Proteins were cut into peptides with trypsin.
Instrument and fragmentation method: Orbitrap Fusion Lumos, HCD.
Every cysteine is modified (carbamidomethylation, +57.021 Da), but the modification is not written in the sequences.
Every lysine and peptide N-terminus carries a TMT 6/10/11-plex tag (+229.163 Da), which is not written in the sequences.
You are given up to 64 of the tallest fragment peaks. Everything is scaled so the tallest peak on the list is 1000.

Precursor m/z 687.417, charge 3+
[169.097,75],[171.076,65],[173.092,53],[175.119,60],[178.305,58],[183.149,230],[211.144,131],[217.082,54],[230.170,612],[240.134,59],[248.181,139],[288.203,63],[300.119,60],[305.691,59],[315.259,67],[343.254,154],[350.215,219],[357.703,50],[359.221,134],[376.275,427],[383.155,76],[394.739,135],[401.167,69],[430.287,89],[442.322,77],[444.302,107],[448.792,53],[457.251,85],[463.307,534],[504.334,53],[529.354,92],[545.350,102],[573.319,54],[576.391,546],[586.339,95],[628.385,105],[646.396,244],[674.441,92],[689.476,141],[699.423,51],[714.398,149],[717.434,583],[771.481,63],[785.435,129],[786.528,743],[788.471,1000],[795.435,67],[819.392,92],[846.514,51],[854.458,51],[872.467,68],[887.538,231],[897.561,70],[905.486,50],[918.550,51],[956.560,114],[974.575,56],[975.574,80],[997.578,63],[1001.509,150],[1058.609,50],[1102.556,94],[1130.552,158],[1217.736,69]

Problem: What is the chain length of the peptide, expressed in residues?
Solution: The peptide has 16 residues.

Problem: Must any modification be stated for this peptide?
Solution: No, none.

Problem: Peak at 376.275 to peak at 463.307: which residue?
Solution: For a gap of 87.032, the match is serine (S), with residue mass 87.032.

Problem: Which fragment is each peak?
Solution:
376.28  y1
463.31  y2
576.39  y3
689.48  y4
786.53  y5
444.30  b2
545.35  b3
646.40  b4
717.43  b5
788.47  b6
887.54  b7
974.58  b8
897.56  y6-17
448.79  y6-18^2
628.39  b4-18
699.42  b5-18
956.56  b8-18
173.09  internal TA
183.15  internal PI-28
211.14  internal PI
230.17  whole tag

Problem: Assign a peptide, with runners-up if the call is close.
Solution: TLTTAAVSTAQPILSK
Est. probability: 98%

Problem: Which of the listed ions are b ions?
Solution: b2, b3, b4, b5, b6, b7 and b8.

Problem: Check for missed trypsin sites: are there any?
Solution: No, none.